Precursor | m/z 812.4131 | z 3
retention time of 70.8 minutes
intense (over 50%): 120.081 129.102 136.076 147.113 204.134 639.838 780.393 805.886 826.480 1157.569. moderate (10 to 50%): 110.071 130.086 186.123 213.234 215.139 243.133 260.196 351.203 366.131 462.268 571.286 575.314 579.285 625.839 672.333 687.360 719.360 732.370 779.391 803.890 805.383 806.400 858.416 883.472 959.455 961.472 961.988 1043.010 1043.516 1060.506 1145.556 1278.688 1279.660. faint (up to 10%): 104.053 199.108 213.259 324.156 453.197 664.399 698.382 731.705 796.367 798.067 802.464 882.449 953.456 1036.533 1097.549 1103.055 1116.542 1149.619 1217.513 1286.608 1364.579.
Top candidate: LEAVREKPPEEPTTWTGYFGK
P(correct): 0.99
Monoisotopic mass: 2434.2169 Da
Share of listed intensity explained: 76%
Backbone bonds with an ion: 15 of 20
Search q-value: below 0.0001
Taxon: Mus musculus
Precursor neutral mass: 2434.217 Da
Order not fixed by the main ion series: L1-E2, A3-E6, P9-E10
Fragment ions: y1 +K at 147.113, y2 +G at 204.134, y3 +F at 351.203, y5 +GY at 571.286, y6 +T at 672.333, y7 +W at 858.416, y8 +T at 959.455, y9 +T at 1060.506, y10 +P at 1157.569, y10(2+) at 579.285, y11 +E at 1286.608, y14(2+) +PPE at 805.383, y19(3+) at 731.705, b2 +LE at 243.133, b6 at 698.382, b7 +K at 826.480, b8(2+) +P at 462.268, b10 +PE at 1149.619, b10(2+) at 575.314, b11 +E at 1278.688, b11(2+) at 639.838, b15(2+) at 882.449, b17(2+) +TG at 961.472, b18(2+) +Y at 1043.010, b19(2+) +F at 1116.542, y1-18 at 129.102, y1-17 at 130.086, y2-18 at 186.123, y14-18(2+) at 796.367, b14-18(2+) at 780.393, a2 at 215.139, prec-18(3+) at 806.400, int PT at 199.108, int PPE at 324.156, int PPEE at 453.197, immonium F at 120.081, immonium Y at 136.076, y14(2+) 13C at 805.886, b18(2+) 13C at 1043.516

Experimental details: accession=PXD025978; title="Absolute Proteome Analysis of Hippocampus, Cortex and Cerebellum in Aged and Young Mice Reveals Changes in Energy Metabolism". The origin of the sample is Mus musculus. The sample: strain: C57BL/10J; extract: SDS lysate, MED FASP LysC and trypsin digest. Cleavage enzyme: trypsin. Instrument and fragmentation method: Q Exactive HF, HCD.